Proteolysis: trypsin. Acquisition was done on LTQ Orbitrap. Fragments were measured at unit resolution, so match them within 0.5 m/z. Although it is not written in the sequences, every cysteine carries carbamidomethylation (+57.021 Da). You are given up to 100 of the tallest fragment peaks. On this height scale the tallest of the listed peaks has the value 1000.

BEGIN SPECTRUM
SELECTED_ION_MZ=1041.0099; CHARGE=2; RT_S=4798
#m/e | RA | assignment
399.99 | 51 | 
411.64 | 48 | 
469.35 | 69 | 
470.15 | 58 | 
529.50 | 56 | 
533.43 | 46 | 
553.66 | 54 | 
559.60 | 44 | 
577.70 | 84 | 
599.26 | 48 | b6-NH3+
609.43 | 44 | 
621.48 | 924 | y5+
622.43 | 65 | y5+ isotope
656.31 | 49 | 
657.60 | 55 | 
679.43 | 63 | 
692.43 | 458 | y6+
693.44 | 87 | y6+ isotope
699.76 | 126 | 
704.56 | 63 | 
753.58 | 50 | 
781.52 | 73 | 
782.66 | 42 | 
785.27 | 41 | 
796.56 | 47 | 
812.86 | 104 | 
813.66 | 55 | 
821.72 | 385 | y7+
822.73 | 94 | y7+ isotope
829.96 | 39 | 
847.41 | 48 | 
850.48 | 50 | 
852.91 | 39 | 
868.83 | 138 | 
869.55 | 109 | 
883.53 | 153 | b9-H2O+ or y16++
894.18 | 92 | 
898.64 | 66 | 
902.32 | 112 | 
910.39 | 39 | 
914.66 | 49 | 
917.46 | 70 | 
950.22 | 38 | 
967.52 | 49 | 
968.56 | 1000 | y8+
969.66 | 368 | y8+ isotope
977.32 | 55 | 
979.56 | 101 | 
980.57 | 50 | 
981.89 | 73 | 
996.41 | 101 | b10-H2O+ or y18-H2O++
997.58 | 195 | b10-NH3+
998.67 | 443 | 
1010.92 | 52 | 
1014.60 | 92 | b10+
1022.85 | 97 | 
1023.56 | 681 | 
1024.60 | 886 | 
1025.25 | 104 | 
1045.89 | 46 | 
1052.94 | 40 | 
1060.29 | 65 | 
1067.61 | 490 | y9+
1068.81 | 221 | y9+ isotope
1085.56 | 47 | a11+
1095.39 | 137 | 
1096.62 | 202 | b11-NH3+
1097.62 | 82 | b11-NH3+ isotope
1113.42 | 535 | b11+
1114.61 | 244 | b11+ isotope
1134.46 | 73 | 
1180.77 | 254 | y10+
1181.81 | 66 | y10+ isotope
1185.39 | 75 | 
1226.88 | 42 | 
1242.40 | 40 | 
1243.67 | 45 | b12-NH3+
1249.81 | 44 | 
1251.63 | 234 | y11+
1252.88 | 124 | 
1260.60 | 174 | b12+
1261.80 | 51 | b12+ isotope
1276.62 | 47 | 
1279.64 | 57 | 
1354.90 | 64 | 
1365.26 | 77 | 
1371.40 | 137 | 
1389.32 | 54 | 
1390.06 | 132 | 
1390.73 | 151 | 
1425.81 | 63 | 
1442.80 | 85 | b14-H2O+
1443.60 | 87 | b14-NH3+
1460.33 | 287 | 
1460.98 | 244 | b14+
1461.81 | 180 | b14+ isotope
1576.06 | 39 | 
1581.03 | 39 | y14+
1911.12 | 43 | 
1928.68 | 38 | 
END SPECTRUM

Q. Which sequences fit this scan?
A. AEDNADTLALVFEAPNQEK[Label:13C(6)]
Confidence in the match: almost certain

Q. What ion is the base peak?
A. The annotation at m/z 968.56 is y8+, which stands for the last 8 residues (FEAPNQEK), charge 1+.

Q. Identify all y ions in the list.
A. y5, y6, y7, y8, y9, y10, y11 and y14.

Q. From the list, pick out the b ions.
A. b10, b11, b12 and b14.